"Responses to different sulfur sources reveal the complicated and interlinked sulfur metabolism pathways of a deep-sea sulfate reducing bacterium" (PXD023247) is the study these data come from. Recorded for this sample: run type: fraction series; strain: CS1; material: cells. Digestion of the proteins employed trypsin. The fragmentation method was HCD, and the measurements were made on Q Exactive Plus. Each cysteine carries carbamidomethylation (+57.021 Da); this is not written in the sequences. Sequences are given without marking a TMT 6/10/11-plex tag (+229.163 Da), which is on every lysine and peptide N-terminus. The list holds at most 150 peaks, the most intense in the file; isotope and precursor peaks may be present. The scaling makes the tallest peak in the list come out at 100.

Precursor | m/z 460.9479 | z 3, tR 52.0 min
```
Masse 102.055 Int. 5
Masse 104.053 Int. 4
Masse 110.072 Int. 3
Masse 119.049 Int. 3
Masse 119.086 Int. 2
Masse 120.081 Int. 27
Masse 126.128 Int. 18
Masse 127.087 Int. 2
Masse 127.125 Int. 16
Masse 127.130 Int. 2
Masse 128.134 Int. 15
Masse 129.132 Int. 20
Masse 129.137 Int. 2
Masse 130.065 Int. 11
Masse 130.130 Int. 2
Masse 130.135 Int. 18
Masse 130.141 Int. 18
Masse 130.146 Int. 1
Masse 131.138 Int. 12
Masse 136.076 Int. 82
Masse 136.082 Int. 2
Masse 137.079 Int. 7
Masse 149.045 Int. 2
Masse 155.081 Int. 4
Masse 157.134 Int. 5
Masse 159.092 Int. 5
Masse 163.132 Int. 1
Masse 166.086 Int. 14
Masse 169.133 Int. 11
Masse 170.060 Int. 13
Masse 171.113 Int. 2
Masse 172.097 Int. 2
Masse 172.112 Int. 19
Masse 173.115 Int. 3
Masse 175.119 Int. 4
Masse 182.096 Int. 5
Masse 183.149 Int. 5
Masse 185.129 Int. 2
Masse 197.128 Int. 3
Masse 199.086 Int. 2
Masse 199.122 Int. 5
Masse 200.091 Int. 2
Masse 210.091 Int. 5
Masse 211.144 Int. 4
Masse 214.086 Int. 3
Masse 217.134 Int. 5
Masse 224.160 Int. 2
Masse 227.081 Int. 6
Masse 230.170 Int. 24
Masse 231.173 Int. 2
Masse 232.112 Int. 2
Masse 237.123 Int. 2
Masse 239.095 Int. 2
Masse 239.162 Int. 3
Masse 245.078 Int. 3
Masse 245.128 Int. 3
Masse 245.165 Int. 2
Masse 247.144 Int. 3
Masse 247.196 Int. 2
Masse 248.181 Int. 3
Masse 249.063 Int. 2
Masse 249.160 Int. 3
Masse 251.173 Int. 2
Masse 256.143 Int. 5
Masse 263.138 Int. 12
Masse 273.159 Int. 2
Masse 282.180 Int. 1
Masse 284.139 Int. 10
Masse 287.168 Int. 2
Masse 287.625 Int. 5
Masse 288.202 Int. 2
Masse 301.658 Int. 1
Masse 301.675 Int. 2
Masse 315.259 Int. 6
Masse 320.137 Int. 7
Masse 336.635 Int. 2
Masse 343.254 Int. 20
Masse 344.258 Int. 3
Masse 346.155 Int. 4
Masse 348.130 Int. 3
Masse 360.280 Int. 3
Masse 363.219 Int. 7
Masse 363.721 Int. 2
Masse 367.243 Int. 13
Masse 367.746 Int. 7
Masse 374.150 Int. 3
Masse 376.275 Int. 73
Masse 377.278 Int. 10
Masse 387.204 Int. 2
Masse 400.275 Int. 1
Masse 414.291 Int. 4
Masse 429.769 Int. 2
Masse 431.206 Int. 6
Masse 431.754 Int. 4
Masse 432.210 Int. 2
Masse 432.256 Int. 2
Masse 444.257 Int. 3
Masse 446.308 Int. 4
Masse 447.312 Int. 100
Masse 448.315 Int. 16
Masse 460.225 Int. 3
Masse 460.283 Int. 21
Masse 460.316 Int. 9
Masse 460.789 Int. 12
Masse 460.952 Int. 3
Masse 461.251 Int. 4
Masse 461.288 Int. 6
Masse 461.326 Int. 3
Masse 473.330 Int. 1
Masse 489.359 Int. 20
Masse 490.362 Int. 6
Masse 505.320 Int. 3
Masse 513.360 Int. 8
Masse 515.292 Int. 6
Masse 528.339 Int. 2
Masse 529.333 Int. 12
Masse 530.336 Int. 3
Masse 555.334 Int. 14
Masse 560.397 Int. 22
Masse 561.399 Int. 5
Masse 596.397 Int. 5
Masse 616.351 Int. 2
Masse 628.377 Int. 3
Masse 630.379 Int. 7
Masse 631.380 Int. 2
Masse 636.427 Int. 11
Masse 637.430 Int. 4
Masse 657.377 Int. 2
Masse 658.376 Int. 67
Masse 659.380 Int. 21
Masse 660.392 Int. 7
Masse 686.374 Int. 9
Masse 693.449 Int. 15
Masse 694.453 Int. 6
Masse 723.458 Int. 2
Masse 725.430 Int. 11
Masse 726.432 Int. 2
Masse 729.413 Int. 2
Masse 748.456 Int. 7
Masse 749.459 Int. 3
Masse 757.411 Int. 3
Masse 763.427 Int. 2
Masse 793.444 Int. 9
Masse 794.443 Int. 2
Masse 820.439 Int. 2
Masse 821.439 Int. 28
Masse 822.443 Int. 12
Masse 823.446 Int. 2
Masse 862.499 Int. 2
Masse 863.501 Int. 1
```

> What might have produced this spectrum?
  LWEYLAK (0.99)

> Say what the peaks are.
m/z 102.055: immonium E
m/z 126.128: reporter ion
m/z 127.125: reporter ion
m/z 127.130: reporter ion
m/z 128.134: reporter ion
m/z 129.132: reporter ion
m/z 129.137: reporter ion
m/z 130.130: reporter ion
m/z 130.135: reporter ion
m/z 130.141: reporter ion
m/z 130.146: reporter ion
m/z 131.138: reporter ion
m/z 136.076: immonium Y
m/z 137.079: immonium Y iso1
m/z 157.134: internal-LA-CO
m/z 159.092: immonium W
m/z 185.129: internal-LA
m/z 224.160: y2++
m/z 230.170: whole tag
m/z 231.173: whole tag iso1
m/z 315.259: a1
m/z 343.254: b1
m/z 344.258: b1 iso1
m/z 376.275: y1
m/z 377.278: y1 iso1
m/z 447.312: y2
m/z 448.315: y2 iso1
m/z 529.333: b2
m/z 530.336: b2 iso1
m/z 560.397: y3
m/z 561.399: y3 iso1
m/z 630.379: a3
m/z 631.380: a3 iso1
m/z 658.376: b3
m/z 659.380: b3 iso1
m/z 723.458: y4
m/z 793.444: a4
m/z 794.443: a4 iso1
m/z 821.439: b4
m/z 822.443: b4 iso1
m/z 823.446: b4 iso2

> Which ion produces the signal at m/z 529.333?
The annotation at m/z 529.333 is b2, which stands for the first 2 residues (LW), charge 1+.

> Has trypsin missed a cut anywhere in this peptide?
Count: 0.

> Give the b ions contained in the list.
b1, b2, b3 and b4.